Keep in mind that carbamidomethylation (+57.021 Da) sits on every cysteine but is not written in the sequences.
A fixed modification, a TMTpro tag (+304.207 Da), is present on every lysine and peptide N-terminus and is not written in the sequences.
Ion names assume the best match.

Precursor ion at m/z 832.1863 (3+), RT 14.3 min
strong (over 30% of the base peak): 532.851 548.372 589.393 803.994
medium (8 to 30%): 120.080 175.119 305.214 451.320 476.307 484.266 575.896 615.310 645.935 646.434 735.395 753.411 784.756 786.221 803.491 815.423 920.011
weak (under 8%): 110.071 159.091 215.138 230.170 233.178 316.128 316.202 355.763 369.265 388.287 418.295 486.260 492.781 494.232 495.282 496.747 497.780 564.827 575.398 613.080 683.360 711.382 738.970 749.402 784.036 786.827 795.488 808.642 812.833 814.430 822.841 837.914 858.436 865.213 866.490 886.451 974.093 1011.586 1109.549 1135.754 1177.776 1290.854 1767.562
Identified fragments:
y1 +K 451.32
y2 +P 548.37
b1(2+) +K 369.27
b3(2+) +VD 476.31
b4(2+) +L 532.85
b5 +I 1177.78
b5(2+) 589.39
b6 +I 1290.85
b6(2+) 645.94
b7(2+) +W 738.97
b8(2+) +E 803.49
b11(2+) +IEV 974.09
WE internal 316.13
imm(W) 159.09
cleaved tag 305.21
b6(2+) isotope 646.43
b8(2+) isotope 803.99
Suggested sequence: KVDLIIWEIEVPK
Certainty: 99%
Formula: C100[13C]21H199N19[15N]6O29
Error: -0.9 ppm
Intensity explained: 55%
Bonds covered: 9 of 12
Protein match: A-kinase anchor protein 1, mitochondrial (AKAP1, Q92667)
Protein's organism: Homo sapiens
Precursor neutral mass: 2493.537 Da
Order taken from the database: V2-D3, I9-V11

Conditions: The sample was taken from Homo sapiens. Conditions of this sample: run type: fraction series; material: spinal cord tissue; extract: high-pH reversed-phase peptide fraction; fraction: 23. Digestion of the proteins employed trypsin. MS2 spectra: HCD, acquired on Orbitrap Astral.